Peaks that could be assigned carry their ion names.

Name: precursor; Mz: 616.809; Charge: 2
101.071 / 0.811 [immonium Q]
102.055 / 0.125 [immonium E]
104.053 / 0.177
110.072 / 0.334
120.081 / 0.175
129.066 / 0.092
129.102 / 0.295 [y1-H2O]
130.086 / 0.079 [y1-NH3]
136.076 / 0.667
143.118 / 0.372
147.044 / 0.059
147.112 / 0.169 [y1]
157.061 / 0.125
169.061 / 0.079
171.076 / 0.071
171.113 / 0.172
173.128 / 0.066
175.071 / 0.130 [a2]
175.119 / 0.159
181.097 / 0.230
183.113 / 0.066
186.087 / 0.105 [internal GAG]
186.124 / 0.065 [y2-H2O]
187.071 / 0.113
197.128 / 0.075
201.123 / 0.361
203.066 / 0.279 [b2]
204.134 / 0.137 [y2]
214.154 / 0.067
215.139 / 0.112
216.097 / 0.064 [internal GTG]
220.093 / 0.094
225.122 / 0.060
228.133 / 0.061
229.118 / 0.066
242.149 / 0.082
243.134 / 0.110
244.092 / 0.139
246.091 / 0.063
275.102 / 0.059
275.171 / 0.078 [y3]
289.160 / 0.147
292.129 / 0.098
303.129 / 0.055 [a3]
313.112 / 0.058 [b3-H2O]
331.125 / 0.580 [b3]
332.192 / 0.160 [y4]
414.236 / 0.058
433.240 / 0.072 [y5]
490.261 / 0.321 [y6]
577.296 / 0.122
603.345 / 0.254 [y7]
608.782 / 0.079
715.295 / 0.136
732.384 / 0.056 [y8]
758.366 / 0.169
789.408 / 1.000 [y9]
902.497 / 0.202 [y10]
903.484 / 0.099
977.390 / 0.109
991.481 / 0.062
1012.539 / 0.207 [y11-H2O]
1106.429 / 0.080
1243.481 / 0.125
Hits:
1) SDQLGELGTGAGK - secure
Formula: C50H85N15O21; From protein: ATPase inhibitor A, mitochondrial (atp5if1a, A3KNL5); Position in protein: 19-31; Measured neutral mass: 1231.603 Da

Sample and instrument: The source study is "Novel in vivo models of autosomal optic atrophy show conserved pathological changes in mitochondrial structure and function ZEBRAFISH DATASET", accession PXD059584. The biological material was derived from Danio rerio. Sample conditions: material: larval heads. The peptides result from digestion with trypsin. Instrument used: Q Exactive. Where isotope peaks gave a fragment's charge, it was converted to its singly charged m/z.